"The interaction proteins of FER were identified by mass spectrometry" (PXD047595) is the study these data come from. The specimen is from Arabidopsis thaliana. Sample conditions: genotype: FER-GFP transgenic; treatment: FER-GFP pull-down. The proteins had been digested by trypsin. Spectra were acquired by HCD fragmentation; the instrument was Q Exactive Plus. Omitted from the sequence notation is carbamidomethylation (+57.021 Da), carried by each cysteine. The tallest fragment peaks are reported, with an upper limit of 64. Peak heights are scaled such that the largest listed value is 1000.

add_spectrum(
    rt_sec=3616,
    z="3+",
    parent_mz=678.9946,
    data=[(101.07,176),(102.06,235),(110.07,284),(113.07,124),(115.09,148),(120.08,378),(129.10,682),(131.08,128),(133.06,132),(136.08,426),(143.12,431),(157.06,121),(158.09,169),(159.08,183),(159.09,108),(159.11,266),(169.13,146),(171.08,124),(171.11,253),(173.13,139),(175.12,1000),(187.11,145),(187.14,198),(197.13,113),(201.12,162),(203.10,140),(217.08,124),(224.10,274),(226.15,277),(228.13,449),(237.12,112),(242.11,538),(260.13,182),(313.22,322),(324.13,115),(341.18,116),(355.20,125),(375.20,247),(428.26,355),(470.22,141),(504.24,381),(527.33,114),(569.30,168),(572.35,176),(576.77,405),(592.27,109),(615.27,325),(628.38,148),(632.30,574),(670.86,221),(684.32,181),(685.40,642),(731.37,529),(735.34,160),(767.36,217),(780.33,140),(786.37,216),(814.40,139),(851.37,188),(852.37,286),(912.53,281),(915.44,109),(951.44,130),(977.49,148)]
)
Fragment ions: y1 +R (175.12), y3 +AE (375.20), y4 +E (504.24), y5 +Q (632.30), y6 +V (731.37), b2 +AS (159.08), b3 +T (260.13), y1-NH3 (158.09), y5-NH3 (615.27), y7-CH4SO (814.40), b3-H2O (242.11), b4-H2O (355.20), a2 (131.08), internal-PKD (341.18), internal-PKDE (470.22), internal-PKDEVD (684.32), imm Q (101.07), imm E (102.06)
Best match: ASTLPKDEVDTM[+15.9949]VQEAER
ID confidence: high, 90%
Mods: oxidation on M12; Formula: C83H139N23O34S; Calculated monoisotopic mass: 2033.9576 Da; Bonds covered: 7 of 17; Precursor neutral mass: 2033.962 Da; Cleavage: one end was not made by the enzyme; Residues whose order the peaks leave open: A1-S2, L4-M12, A16-E17